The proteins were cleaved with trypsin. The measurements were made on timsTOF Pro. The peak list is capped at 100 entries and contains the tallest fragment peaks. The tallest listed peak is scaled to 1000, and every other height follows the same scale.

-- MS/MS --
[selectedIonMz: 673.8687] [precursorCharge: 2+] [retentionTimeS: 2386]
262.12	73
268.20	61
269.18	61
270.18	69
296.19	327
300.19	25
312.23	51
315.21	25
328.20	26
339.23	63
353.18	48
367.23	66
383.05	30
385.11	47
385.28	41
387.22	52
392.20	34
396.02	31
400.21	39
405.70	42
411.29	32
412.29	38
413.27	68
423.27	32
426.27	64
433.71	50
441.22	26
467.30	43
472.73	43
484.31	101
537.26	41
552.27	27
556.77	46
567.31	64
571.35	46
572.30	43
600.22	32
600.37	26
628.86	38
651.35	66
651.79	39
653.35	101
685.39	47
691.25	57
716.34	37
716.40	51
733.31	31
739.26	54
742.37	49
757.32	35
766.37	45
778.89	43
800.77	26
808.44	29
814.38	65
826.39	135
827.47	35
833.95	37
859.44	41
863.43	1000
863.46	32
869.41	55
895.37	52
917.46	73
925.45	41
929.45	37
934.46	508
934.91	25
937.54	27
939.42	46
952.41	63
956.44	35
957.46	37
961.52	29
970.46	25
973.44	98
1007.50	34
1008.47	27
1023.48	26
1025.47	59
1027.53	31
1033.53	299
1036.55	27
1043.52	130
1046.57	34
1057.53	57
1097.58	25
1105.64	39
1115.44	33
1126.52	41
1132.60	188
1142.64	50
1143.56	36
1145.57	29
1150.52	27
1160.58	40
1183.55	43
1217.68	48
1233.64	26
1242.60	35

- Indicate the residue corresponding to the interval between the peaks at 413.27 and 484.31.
  The step is 71.04; alanine (A) has residue mass 71.04 and matches it.

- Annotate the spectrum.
  863.43 → y7
934.46 → y8
296.19 → b3-18
1033.53 → y9
1132.60 → y10
484.31 → b5
413.27 → b4
651.35 → y5
766.37 → y6
385.28 → a4
552.27 → y4
1233.64 → y11

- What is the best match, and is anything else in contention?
  ITVVAPDVTRFE - 99%

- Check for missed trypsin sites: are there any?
  1, on the C-terminal side of R10.

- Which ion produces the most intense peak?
  At m/z 863.43: y7, corresponding to the last 7 residues (PDVTRFE), charge 1+.

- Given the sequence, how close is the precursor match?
  The error is -1.0 ppm relative to the theoretical m/z of 673.8694.

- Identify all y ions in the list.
  y4, y5, y6, y7, y8, y9, y10 and y11.